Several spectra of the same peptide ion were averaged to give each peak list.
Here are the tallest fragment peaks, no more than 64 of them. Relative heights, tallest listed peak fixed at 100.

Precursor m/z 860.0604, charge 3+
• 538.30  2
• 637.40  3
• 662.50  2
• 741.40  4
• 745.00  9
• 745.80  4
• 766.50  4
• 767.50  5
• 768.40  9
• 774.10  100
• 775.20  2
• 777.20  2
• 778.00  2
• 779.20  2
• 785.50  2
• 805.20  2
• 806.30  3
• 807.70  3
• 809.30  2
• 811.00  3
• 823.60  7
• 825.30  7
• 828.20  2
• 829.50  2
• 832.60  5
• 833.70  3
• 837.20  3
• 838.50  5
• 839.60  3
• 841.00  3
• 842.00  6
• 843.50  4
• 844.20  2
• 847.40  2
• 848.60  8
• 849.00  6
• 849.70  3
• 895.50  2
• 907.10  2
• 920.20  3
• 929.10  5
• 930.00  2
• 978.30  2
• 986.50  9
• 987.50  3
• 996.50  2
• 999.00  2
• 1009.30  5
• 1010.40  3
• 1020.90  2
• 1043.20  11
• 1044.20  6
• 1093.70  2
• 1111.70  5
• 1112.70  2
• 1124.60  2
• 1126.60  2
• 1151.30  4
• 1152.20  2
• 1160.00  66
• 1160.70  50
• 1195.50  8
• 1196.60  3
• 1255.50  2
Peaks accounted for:
y5	637.40
y8	1009.30
y9	1195.50
y10 2+	662.50
y14 2+	929.10
y15 2+	986.50
y16 2+	1043.20
y18 2+	1160.00
y18 3+	774.10
b10	1255.50
b12 2+	785.50
b16 2+	1020.90
y8 isotope	1010.40
y9 isotope	1196.60
Call: MQPHLDEFQEKWNEEVEAYR
Estimated confidence: 99%
Runners-up: none close
Modified residues: none
Molecular formula: C114H164N30O37S
Theoretical neutral mass: 2577.1594 Da
Explained intensity: 50%
Protein's organism: Rattus norvegicus

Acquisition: Species sampled: Rattus norvegicus. For these spectra the fragmentation method was CID. Fragment tolerance: 0.5 m/z.